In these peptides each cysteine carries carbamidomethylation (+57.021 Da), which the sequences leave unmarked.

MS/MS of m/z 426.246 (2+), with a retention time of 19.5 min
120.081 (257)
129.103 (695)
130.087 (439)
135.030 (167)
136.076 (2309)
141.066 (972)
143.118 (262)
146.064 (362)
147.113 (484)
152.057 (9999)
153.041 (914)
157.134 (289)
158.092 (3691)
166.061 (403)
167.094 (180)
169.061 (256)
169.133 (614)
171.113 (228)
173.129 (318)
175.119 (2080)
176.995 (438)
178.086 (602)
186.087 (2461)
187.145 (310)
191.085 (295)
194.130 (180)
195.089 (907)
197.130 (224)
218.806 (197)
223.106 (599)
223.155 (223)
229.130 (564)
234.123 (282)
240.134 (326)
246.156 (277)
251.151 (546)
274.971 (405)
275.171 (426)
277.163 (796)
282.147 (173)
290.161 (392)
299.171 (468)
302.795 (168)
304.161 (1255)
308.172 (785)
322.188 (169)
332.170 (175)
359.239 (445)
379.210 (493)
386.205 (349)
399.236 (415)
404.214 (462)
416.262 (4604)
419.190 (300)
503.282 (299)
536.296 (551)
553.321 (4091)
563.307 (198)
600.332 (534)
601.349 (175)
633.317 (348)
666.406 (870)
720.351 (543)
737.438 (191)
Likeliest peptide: NAIHGLAR (99%)
PTMs: none
Elemental formula: C36H62N14O10
Calculated mass: 850.4773 Da
Intensity explained: 48%
From protein: Glutamate synthase [NADPH] large chain (gltB, B4EXM7)
Taxon: Proteus mirabilis
Precursor neutral mass: 850.477 Da
Stretches of unproven order: none
Assignments: 143.12 [int(GL-CO)]; 158.09 [a2]; 167.09 [int(HG-CO)]; 169.06 [b2-NH3]; 171.11 [int(GL)]; 175.12 [y1]; 186.09 [b2]; 195.09 [int(HG)]; 223.16 [int(IH-CO)]; 229.13 [y2-NH3]; 246.16 [y2]; 251.15 [int(IH)]; 277.16 [y5++]; 282.15 [b3-NH3]; 299.17 [b3]; 308.17 [int(IHG)]; 322.19 [int(AIH)]; 359.24 [y3]; 379.21 [int(AIHG)]; 399.24 [y4-NH3]; 416.26 [y4]; 536.30 [y5-NH3]; 553.32 [y5]; 666.41 [y6]; 737.44 [y7]

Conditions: The study covers Candida albicans and Proteus mirabilis HI4320. Experimental condition: strain: HI4320; medium: KBM cell culture medium; treatment: none (unconditioned medium); time: 5 h. The protease here was trypsin. Measurements were performed with Q Exactive HF as the instrument.